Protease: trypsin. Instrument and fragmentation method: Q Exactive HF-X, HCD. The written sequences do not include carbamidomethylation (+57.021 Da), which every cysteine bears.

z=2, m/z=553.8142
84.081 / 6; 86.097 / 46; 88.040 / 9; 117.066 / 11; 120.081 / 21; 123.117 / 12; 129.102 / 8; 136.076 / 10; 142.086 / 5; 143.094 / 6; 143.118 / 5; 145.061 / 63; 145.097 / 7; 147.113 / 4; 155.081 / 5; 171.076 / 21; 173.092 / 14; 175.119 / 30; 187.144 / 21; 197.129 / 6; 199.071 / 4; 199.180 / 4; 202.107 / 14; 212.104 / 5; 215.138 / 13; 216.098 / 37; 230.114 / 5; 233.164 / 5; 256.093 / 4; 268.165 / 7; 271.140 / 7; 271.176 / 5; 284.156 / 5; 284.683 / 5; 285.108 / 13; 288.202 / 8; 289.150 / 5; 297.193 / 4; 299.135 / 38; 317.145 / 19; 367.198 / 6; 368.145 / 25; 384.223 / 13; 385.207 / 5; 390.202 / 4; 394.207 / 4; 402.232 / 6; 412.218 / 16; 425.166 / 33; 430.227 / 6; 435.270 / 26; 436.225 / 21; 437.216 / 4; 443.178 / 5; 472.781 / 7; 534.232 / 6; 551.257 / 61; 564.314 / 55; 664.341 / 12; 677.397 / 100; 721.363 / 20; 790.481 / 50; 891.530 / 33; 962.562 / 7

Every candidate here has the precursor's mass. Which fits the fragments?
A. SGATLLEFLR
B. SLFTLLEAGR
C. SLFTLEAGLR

Pick A, SGATLLEFLR. Tally of matched b and y ions: 12 for A, 1 for B and 2 for C.

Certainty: 99%
Peak annotations:
- 175.119: y1
- 288.202: y2
- 435.270: y3
- 564.314: y4
- 677.397: y5
- 790.481: y6
- 891.530: y7
- 962.562: y8
- 145.061: b2
- 216.098: b3
- 317.145: b4
- 430.227: b5
- 271.176: y2-NH3
- 472.781: y8-H2O^2
- 299.135: b4-H2O
- 412.218: b5-H2O
- 117.066: a2
- 289.150: a4
- 402.232: a5
- 145.097: int(AT-CO)
- 155.081: int(AT-H2O)
- 173.092: int(AT)
- 187.144: int(TL-CO)
- 197.129: int(TL-H2O)
- 212.104: int(GAT-H2O)
- 215.138: int(TL)
- 230.114: int(GAT)
- 390.202: int(LEF)
- 86.097: Imm-L/I
- 120.081: Imm-F